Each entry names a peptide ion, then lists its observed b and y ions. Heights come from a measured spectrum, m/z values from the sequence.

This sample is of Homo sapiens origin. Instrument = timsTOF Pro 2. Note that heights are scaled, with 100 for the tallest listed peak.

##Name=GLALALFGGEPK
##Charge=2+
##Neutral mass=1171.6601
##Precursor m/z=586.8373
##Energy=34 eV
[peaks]
	242.15 (25%) = b3
	244.17 (18%) = y2
	355.23 (24%) = b4
	373.21 (2%) = y3
	426.27 (38%) = b5
	430.23 (16%) = y4
	487.25 (39%) = y5
	539.36 (12%) = b6
	634.32 (64%) = y6
	747.40 (51%) = y7
	800.47 (28%) = b9
	818.44 (100%) = y8
	931.52 (16%) = y9
	1002.56 (7%) = y10
$$$$

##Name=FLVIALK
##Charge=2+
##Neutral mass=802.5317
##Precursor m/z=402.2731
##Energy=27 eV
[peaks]
	260.20 (25%) = y2
	331.23 (33%) = y3
	444.32 (71%) = y4
	543.39 (100%) = y5
	656.47 (39%) = y6
$$$$

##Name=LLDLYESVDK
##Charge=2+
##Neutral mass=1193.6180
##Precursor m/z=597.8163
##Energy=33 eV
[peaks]
	342.20 (100%) = b3
	361.21 (28%) = y3
	448.24 (18%) = y4
	455.29 (14%) = b4
	577.28 (14%) = y5
	740.35 (43%) = y6
	853.43 (21%) = y7
	968.46 (31%) = y8
	1081.54 (12%) = y9
$$$$

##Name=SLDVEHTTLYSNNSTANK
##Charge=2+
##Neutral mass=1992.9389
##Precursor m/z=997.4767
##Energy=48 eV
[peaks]
	433.24 (79%) = y4
	520.27 (75%) = y5
	782.37 (40%) = b7
	835.39 (100%) = y8
	998.45 (30%) = y9
	1111.54 (51%) = y10
$$$$

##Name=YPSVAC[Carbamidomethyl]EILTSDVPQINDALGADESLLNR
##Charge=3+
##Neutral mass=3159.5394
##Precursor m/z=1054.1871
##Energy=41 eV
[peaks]
	289.16 (72%) = y2
	402.25 (100%) = y3
	515.33 (75%) = y4
	602.36 (34%) = y5
	678.29 (64%) = b6
	807.33 (6%) = b7
	846.43 (52%) = y7
	863.44 (63%) = y16++
	917.47 (36%) = y8
	920.42 (62%) = b8
	974.49 (84%) = y9
	1033.50 (68%) = b9
	1087.57 (55%) = y10
	1134.55 (57%) = b10
	1273.64 (21%) = y12
	1387.68 (18%) = y13
	1435.68 (76%) = b13
$$$$

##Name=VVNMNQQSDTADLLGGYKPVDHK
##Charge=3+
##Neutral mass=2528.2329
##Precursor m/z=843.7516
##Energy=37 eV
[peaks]
	284.17 (36%) = y2
	313.19 (56%) = b3
	595.32 (100%) = y5
	686.33 (25%) = b6
	723.41 (23%) = y6
	757.40 (51%) = y14++
	814.39 (59%) = b7
	814.92 (52%) = y15++
	858.43 (34%) = y16++
	922.46 (34%) = y17++
	943.50 (26%) = y8
	986.49 (29%) = y18++
	1000.52 (63%) = y9
	1043.51 (74%) = y19++
	1109.03 (45%) = y20++
	1113.61 (17%) = y10
	1117.49 (53%) = b10
	1166.06 (33%) = y21++
	1226.69 (16%) = y11
	1303.56 (22%) = b12
$$$$

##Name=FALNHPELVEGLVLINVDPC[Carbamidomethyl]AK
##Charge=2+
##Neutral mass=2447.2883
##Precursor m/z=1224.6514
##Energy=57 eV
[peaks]
	332.20 (25%) = b3
	475.23 (53%) = y4
	583.30 (35%) = b5
	590.26 (37%) = y5
	680.35 (32%) = b6
	803.37 (100%) = y7
	922.48 (49%) = b8
	1021.55 (33%) = b9
	1029.54 (19%) = y9
	1150.59 (31%) = b10
	1427.76 (67%) = y13
$$$$